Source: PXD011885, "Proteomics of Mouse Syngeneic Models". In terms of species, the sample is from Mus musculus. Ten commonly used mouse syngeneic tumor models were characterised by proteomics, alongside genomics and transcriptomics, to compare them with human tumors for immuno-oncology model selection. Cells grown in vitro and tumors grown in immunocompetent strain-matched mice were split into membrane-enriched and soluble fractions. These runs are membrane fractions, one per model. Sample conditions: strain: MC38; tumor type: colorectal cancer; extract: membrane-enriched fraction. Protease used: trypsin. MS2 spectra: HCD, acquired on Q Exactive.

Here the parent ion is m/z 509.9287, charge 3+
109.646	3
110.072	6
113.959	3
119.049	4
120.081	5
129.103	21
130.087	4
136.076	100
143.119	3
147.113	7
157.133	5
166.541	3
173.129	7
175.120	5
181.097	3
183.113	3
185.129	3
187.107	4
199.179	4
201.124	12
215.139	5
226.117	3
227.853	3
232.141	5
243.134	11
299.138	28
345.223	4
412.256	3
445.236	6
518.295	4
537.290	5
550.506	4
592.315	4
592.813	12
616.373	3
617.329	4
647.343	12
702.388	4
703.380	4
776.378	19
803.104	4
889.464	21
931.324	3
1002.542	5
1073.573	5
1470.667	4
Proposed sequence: YYQAILEENKEK (confidence 0.99)
Modified residues: none; Elemental formula: C69H106N16O23; Monoisotopic mass: 1526.7617 Da; Error: +1.7 ppm; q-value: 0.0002; Source protein: Tubulin--tyrosine ligase-like protein 12 (Ttll12, Q3UDE2); Organism: Mus musculus
Assignments: y1 (147.113) | y4 (518.295) | y5 (647.343) | y6 (776.378) | y7 (889.464) | y7^2 (445.236) | y8 (1002.542) | y9 (1073.573) | y9^2 (537.290) | y1-H2O (129.103) | y1-NH3 (130.087) | y10-H2O^2 (592.315) | y10-NH3^2 (592.813) | a2 (299.138) | int. AI-CO (157.133) | int. AI (185.129) | int. LE-CO (215.139) | int. LE (243.134) | Imm-Y (136.076)